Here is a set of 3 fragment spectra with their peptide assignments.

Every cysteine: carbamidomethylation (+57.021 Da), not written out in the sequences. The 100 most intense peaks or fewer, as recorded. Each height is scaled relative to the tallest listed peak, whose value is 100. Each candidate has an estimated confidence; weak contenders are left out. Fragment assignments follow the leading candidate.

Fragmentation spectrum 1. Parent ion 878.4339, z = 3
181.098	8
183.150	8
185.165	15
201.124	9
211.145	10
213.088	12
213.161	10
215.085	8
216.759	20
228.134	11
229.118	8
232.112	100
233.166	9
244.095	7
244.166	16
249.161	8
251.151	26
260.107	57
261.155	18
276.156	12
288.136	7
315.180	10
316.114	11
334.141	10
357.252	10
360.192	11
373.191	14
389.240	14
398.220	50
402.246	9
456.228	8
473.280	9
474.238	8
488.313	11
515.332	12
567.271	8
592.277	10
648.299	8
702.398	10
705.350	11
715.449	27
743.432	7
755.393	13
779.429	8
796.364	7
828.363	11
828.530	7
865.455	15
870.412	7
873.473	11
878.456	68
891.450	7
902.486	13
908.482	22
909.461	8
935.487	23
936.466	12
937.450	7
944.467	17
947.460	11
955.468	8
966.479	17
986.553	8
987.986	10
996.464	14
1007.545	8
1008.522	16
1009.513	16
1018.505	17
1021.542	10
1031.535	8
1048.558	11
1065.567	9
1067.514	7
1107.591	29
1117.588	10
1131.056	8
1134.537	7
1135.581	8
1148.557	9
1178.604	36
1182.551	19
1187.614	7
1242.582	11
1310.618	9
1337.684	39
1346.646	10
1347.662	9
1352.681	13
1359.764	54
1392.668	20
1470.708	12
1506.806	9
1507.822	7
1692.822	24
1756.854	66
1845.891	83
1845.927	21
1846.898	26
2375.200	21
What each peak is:
276.156 y2 +EK
389.240 y3 +I
488.313 y4 +V
779.429 y6 +QY
908.482 y7 +E
1021.542 y8 +I
1135.581 y9 +N
1845.891 y17
1131.056 y20^2 +TWK
1187.614 y21^2 +L
260.107 b2 +CV
373.191 b3 +L
474.238 b4 +T
891.450 y7-17
1117.588 y9-18
1178.604 y21-18^2
456.228 b4-18
1065.567 b9-18
648.299 b11-18^2
232.112 a2
1846.898 y17 13C
Putative peptide: CVLTWKPPTDDGGANIEQYVIEK
Probability correct: 99%
Order not fixed by the main ion series: C1-V2, W5-K6, P7-A14, Q18-Y19, E22-K23

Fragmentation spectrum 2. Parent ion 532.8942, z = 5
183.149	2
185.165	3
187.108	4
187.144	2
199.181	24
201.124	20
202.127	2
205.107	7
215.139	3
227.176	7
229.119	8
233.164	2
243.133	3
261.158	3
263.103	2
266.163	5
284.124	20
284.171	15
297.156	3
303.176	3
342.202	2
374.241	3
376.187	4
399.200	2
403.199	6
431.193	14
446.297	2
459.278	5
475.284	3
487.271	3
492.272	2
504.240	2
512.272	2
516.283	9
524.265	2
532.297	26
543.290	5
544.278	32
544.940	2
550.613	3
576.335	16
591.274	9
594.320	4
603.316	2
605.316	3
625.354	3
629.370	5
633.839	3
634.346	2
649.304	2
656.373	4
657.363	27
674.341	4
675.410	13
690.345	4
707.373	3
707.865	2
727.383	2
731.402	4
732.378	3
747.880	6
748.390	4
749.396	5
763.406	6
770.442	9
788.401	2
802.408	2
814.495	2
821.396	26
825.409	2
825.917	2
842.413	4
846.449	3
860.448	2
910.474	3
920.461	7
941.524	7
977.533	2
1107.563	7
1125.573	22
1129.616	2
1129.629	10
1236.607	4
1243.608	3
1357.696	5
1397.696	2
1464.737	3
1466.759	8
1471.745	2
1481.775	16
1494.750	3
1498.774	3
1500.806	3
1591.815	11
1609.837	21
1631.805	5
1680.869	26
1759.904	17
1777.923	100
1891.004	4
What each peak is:
284.171 y2 +HK
1129.629 y9
633.839 y10^2 +H
1481.775 y12 +SQ
1609.837 y13 +Q
1680.869 y14 +A
1777.923 y15 +P
1891.004 y16 +I
227.176 b2 +LI
657.363 b6
770.442 b7 +L
266.163 y2-18
1464.737 y12-17
732.378 y12-18^2
1591.815 y13-18
1759.904 y15-18
199.181 a2
629.370 a6
233.164 int. FL-28
261.158 int. FL
263.103 int. DF
284.124 int. PAD
297.156 int. PAQ
374.241 int. FLI
376.187 int. DFL
431.193 int. PADF
544.278 int. PADFL
649.304 int. PAQSQH
634.346 y10^2 13C
Putative peptide: LIPADFLIPAQSQHPIRDNLHHK
Probability correct: 90%
Order not fixed by the main ion series: P3-F6, S12-Q13, P15-H21, H22-K23

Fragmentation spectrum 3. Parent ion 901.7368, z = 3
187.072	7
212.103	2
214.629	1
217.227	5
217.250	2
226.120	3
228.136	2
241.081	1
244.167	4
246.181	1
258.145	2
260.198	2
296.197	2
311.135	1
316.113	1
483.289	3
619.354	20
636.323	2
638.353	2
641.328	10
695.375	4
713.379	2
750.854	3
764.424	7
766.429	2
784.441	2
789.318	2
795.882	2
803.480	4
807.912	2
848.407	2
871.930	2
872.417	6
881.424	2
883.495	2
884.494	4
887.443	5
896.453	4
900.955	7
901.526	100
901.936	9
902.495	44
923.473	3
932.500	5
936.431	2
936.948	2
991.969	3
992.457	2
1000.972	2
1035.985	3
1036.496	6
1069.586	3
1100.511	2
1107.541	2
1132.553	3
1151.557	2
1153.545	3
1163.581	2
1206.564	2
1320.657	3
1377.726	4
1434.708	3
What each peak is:
619.354 y5
803.480 y7 +AI
1069.586 y9 +HE
636.323 y11^2 +DS
750.854 y13^2 +ND
871.930 y15^2 +EI
936.431 y16^2 +E
1035.985 y18^2 +AQ
1100.511 y19^2 +E
187.072 b2 +GE
316.113 b3 +E
991.969 y17-17^2
Putative peptide: GEESTEAQEEINDDSHEAIPALYR
Probability correct: 90%
Order not fixed by the main ion series: G1-E2, S4-T5, A7-Q8, E10-I11, N12-D13, D14-S15, H16-E17, A18-I19, P20-R24

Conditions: The sample is from Danio rerio. Homogenized mandible tissue protein (200 µg) digested by FASP with LysC and trypsin, C18 desalted; nanoUPLC 180 min reversed-phase gradient on Q Exactive HF, positive ESI, Top15 data-dependent HCD. Enzyme: trypsin. Mass spectrometer: Q Exactive HF. Fragment m/z values are singly charged equivalents where a charge could be assigned, and as recorded otherwise.